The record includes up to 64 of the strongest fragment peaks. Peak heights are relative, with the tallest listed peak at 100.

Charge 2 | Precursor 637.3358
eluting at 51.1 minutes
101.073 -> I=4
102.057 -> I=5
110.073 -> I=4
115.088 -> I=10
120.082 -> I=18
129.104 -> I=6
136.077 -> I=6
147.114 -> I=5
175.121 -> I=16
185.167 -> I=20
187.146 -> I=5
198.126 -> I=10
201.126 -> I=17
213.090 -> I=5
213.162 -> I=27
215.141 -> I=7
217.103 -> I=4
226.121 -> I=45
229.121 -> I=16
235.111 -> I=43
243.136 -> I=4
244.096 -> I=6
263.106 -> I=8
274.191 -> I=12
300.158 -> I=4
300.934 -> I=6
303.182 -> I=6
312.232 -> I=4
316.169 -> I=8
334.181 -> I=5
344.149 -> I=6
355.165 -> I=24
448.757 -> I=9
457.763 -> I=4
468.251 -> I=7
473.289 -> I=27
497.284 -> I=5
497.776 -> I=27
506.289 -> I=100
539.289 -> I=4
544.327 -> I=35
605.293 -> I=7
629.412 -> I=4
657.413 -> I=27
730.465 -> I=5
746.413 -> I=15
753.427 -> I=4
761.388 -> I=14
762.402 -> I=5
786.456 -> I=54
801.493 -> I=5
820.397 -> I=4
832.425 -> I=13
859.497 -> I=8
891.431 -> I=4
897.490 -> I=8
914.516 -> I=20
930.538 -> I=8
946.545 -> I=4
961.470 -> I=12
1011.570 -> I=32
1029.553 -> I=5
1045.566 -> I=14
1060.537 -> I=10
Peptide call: DFPQELAGLQR
Certainty: 99%
Other possibilities: nothing close
Modifications: none
Chemical formula: C56H88N16O18
Error: +8.5 ppm
Explained intensity: 64%
Bond coverage: 8 of 10
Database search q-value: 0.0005
Protein: RsmF rRNA methyltransferase first C-terminal domain-containing protein (KII88_07430, A0AB35G068)
Position in protein: 195-205
Marked peaks: 101.073 = imm. Q, 102.057 = imm. E, 120.082 = imm. F, 175.121 = y_1, 198.126 = internal PQ-CO, 215.141 = internal EL-CO, 226.121 = internal PQ, 235.111 = a_2, 243.136 = internal EL, 263.106 = b_2, 303.182 = y_2, 355.165 = internal PQE, 448.757 = y_8-H2O^2, 457.763 = y_8^2, 468.251 = internal PQEL, 473.289 = y_4, 497.284 = y_9-H2O^2, 497.776 = y_9-NH3^2, 506.289 = y_9^2, 539.289 = internal PQELA, 544.327 = y_5, 657.413 = y_6, 786.456 = y_7, 897.490 = y_8-NH3, 914.516 = y_8, 1011.570 = y_9

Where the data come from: Experimental condition: material: bacterial cells; medium: meat simulation medium; time: exponential growth phase. The proteins underwent trypsin digestion. The peptide ions were fragmented by HCD; the mass spectrometer was Q Exactive HF-X.